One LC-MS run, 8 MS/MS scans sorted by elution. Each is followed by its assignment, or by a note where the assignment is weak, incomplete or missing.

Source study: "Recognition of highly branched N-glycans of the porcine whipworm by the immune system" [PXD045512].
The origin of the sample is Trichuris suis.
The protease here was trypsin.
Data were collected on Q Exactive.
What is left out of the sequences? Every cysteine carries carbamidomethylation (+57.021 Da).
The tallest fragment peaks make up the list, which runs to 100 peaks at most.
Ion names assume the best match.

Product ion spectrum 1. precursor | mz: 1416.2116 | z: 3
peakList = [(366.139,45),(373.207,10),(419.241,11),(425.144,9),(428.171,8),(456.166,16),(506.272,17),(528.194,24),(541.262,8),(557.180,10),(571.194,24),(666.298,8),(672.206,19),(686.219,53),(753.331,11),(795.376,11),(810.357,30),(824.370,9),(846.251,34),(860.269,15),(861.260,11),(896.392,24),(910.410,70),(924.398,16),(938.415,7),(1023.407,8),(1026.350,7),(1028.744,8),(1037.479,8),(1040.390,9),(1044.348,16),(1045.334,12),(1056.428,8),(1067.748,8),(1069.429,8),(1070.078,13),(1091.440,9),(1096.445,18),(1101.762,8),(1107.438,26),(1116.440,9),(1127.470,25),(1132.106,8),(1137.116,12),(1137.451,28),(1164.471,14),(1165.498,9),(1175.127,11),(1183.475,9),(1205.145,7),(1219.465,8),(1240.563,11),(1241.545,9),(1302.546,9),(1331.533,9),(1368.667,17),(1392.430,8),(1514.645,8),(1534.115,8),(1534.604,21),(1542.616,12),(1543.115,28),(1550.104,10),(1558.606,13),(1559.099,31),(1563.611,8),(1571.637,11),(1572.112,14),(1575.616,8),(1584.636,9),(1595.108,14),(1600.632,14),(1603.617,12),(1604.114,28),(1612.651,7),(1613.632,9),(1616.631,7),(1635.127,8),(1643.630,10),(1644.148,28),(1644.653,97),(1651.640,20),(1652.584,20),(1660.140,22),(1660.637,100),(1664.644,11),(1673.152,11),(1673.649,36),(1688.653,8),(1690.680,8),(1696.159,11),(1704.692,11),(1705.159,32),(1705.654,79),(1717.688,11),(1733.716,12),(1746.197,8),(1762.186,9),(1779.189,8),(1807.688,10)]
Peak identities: nothing assigned
Shortlist: no peptide assigned
Measured neutral mass: 4245.613 Da

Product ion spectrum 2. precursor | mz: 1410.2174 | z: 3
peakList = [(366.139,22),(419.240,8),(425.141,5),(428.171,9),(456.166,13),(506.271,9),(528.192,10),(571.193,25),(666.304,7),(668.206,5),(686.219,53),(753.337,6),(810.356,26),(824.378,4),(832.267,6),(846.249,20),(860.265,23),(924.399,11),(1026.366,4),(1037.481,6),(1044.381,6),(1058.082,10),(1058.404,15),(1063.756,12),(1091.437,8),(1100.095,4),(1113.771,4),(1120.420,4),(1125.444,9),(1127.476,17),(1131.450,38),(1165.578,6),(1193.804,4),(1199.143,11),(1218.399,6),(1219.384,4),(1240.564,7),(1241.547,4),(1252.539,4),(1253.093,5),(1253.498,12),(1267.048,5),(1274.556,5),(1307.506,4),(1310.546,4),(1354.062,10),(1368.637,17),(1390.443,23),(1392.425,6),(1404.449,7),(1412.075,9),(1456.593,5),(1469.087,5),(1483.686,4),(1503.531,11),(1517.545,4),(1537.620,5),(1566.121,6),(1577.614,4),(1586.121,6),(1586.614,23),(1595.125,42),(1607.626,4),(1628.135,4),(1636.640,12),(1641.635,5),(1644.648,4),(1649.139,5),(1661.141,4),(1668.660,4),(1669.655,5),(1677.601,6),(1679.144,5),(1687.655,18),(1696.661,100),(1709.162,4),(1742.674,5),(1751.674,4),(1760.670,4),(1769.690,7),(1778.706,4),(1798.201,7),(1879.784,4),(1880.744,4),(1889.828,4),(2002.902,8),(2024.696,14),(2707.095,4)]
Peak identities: nothing assigned
Shortlist: unidentified
Measured neutral mass: 4227.630 Da

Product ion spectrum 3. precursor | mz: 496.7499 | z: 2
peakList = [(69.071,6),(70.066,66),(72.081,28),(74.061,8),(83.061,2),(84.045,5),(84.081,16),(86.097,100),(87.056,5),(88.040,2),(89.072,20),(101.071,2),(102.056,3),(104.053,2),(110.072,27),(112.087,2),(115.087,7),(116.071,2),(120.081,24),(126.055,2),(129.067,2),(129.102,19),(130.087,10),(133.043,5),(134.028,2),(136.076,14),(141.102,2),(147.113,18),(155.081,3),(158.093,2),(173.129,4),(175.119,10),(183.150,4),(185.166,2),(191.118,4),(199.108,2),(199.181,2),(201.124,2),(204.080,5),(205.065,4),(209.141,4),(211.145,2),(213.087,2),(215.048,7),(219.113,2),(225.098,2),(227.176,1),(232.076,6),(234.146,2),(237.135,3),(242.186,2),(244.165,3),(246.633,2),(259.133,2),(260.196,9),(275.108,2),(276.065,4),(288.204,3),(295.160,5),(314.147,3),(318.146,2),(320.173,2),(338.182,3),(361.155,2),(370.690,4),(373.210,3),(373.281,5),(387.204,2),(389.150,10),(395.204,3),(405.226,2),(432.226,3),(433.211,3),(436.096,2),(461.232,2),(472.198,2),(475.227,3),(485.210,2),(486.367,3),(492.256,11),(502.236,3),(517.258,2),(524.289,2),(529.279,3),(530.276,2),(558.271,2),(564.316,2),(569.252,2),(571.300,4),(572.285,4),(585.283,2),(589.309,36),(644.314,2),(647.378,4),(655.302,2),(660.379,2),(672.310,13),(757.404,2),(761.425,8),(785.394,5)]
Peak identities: immonium L/I (86.097), y1-H2O (129.102), y1 (147.113), immonium K-NH3 (84.081), internal CDL (389.150), y1-NH3 (130.087), y2 (260.196), y6 (761.425), b2 (232.076), a2 (204.080), y3 (373.281), immonium C(cam) (133.043), internal DLCI (502.236), immonium D (88.040), internal LCI (387.204), y2-H2O (242.186), y7++ (461.232)
Shortlist:
1) ACDLCIIK	favoured
Measured neutral mass: 991.485 Da
Looks chimeric with: LSHGYNIIPPGYR, charge 3, m/z 496.27; its peaks: y1 (175.119), b2 (201.124), b3 (338.182), b4 (395.204), y4 (492.256), b5 (558.271), y5 (589.309), b6 (672.310), b7 (785.394)

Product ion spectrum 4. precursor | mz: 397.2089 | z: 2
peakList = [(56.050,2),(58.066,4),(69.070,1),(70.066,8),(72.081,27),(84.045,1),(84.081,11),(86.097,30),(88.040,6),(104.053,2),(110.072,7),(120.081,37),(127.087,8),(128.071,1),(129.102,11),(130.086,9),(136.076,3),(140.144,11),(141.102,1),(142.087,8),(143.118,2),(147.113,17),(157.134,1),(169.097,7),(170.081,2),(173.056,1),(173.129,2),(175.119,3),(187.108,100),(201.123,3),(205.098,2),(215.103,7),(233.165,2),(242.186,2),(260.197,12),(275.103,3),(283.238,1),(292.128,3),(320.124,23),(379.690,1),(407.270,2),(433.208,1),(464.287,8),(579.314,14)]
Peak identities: a2 (187.108), immonium F (120.081), immonium L/I (86.097), immonium V (72.081), internal DGF (320.124), y1 (147.113), y5 (579.314), y2 (260.197), immonium K-NH3 (84.081), y1-H2O (129.102), y1-NH3 (130.086), y4 (464.287), b2 (215.103), a1 (88.040), y2-H2O (242.186), internal GF (205.098), y3 (407.270), internal DG (173.056), internal DGFI (433.208)
Shortlist:
1) DVDGFIK	probable
Molecular formula: C36H56N8O12; Calculated monoisotopic mass: 792.4018 Da; Backbone bonds with an ion: 5 of 6; Source protein: Protein disulfide-isomerase (M513_04105, A0A085NG06); Organism: Trichuris suis; Measured neutral mass: 792.403 Da

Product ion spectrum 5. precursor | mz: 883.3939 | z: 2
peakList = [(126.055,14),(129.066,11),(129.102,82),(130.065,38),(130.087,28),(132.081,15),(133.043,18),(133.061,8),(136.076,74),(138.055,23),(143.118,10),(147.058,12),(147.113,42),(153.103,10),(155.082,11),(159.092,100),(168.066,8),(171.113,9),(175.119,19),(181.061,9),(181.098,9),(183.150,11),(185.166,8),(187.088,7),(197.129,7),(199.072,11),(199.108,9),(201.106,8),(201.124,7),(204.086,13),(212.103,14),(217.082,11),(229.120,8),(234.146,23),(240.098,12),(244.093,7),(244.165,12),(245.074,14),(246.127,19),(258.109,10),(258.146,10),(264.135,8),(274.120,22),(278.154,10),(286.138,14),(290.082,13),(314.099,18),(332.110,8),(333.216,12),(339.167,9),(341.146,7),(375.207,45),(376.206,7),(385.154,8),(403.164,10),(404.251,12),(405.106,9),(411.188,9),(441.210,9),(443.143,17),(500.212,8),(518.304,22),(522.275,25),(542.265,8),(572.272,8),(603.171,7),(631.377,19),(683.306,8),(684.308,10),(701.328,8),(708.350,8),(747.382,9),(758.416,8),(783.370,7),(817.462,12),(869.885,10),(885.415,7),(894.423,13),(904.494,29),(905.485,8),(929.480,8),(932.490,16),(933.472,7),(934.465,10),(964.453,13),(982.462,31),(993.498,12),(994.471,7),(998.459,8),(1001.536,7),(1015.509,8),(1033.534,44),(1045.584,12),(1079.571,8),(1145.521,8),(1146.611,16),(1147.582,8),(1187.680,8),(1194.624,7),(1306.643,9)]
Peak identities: nothing assigned
Shortlist: no confident match
Measured neutral mass: 1764.773 Da

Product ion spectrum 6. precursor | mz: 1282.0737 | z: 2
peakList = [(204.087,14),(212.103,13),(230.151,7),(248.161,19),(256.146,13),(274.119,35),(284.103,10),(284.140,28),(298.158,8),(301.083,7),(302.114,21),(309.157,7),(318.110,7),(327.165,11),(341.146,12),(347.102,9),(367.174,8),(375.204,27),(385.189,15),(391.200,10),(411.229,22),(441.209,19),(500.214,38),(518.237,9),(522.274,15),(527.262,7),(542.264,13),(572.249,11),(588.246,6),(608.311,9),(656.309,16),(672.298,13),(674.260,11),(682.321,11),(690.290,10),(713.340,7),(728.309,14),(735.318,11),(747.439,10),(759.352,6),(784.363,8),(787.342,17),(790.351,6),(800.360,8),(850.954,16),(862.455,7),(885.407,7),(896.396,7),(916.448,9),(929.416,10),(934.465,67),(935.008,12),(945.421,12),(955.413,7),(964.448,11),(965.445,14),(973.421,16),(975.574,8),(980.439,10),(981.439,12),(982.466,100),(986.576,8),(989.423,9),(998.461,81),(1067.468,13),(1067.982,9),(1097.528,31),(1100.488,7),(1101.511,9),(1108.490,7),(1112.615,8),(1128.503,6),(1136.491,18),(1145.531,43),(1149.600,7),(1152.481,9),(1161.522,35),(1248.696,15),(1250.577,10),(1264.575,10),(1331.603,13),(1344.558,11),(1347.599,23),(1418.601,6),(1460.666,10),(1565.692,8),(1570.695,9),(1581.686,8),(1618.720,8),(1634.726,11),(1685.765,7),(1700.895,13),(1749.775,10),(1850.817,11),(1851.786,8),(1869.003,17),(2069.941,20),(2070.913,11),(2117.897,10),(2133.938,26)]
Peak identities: b9 (1136.491), y11 (1264.575)
Shortlist:
1) DYVSWERAEYEDNLDTESSVR	outside chance
2) AGHVRDSVYCAM(+15.99)ACWALSMAYK	outside chance
Measured neutral mass: 2562.133 Da

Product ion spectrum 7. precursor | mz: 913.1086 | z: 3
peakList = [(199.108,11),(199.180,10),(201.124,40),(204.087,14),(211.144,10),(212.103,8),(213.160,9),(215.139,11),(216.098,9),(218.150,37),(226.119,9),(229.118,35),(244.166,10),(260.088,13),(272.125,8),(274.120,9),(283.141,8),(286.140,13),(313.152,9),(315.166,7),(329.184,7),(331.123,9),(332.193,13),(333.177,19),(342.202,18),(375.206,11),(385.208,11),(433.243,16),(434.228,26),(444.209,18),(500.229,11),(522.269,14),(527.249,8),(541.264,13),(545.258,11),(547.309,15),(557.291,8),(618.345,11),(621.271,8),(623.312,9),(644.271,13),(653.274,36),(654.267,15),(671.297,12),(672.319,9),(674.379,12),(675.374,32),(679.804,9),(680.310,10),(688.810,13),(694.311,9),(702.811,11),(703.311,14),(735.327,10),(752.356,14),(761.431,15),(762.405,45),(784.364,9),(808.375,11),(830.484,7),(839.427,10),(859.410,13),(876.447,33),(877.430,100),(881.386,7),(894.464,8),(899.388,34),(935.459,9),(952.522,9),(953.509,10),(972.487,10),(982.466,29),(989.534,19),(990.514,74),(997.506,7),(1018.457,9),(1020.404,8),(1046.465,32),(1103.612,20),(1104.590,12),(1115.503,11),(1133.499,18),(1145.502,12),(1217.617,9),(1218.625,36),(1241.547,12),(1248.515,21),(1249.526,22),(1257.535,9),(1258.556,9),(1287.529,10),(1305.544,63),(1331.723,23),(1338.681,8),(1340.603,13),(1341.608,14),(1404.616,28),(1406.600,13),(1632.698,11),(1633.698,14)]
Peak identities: nothing assigned
Shortlist: unknown
Measured neutral mass: 2736.304 Da

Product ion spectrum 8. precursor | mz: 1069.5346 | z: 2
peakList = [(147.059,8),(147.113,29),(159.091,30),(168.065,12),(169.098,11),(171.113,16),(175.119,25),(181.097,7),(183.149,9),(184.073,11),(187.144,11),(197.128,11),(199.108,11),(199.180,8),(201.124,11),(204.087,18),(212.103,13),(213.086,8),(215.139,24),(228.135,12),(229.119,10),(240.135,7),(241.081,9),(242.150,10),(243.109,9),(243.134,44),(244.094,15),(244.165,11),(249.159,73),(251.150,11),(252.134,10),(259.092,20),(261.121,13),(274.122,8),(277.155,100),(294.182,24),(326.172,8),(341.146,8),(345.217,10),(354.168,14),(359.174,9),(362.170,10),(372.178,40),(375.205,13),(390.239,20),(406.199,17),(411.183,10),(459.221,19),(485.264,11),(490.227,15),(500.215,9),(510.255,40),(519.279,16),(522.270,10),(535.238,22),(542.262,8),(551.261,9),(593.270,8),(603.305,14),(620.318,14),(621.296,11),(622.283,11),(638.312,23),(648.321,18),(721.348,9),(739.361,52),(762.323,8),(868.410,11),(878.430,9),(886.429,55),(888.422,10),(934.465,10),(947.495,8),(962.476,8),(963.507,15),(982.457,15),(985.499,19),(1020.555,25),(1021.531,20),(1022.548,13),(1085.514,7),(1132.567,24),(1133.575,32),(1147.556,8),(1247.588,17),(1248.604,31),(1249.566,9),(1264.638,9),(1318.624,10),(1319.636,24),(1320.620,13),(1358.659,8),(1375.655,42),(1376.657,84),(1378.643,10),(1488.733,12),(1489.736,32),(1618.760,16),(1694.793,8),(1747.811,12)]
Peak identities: nothing assigned
Shortlist: not identified
Measured neutral mass: 2137.055 Da